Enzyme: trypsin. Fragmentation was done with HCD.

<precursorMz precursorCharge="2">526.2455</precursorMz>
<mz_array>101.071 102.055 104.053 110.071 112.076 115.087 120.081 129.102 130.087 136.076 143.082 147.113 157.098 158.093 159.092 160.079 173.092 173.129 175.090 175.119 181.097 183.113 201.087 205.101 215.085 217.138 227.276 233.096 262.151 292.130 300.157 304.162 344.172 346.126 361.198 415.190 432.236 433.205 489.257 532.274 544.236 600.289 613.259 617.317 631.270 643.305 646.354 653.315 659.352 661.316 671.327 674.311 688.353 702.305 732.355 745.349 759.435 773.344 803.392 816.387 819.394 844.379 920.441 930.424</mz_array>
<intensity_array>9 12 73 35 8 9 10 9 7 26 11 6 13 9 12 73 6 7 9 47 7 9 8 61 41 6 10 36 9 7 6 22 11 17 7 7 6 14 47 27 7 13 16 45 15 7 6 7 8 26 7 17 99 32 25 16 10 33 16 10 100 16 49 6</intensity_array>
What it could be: {"MTMAQGAWR": "99%"}
Mods: none; Formula: C44H70N14O12S2; Mass error: +2.4 ppm; Explained intensity: 52%; Backbone bonds with an ion: 8 of 8; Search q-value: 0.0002; Residues the ladder does not order: none
Peaks accounted for: [(101.071, "Q immonium"), (104.053, "M immonium"), (158.093, "y1-NH3"), (159.092, "W immonium"), (175.119, "y1"), (205.101, "a2"), (215.085, "b2-H2O"), (233.096, "b2"), (344.172, "y2-NH3"), (346.126, "b3-H2O"), (361.198, "y2"), (432.236, "y3"), (489.257, "y4"), (600.289, "y5-NH3"), (617.317, "y5"), (671.327, "y6-NH3"), (688.353, "y6"), (819.394, "y7"), (920.441, "y8")]